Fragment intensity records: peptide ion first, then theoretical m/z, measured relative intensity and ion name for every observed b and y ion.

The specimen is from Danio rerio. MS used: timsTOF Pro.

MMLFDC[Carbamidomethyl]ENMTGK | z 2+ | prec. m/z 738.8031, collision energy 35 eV
204.134 489 y2
263.088 912 b2
305.182 988 y3
376.172 999 b3
436.222 630 y4
523.241 326 b4
550.265 445 y5
638.268 119 b5
679.308 999 y6
798.298 98 b6
839.339 565 y7
927.341 445 b7
954.366 489 y8
1041.384 467 b8
1101.434 152 y9
1214.518 261 y10
1345.558 206 y11

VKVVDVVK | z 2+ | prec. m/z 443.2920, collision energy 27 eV
228.171 116 b2
246.181 116 y2
327.239 80 b3
345.250 157 y3
426.307 167 b4
460.277 182 y4
541.334 177 b5
559.345 398 y5
640.403 121 b6
658.413 999 y6
786.508 252 y7

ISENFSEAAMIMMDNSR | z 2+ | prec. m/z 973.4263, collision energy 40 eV
376.194 354 y3
444.209 371 b4
491.221 389 y4
591.277 186 b5
622.261 389 y5
678.309 97 b6
753.302 999 y6
807.352 230 b7
866.386 336 y7
878.389 380 b8
949.426 80 b9
997.426 88 y8
1068.464 88 y9
1139.501 310 y10
1193.551 88 b11

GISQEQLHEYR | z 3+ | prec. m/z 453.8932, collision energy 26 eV
338.182 363 y2
423.217 400 y6^2
467.225 999 y3
487.738 309 y7^2
551.767 572 y8^2
595.283 291 y9^2
604.284 726 y4
717.368 227 y5
845.426 200 y6
974.469 272 y7

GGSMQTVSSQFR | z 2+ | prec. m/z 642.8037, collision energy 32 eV
202.082 236 b3
322.187 317 y2
333.123 583 b4
450.246 154 y3
461.181 129 b5
537.278 300 y4
562.229 86 b6
624.310 999 y5
661.297 141 b7
723.378 540 y6
748.329 81 b8
824.426 810 y7
835.361 116 b9
952.485 219 y8
1083.525 159 y9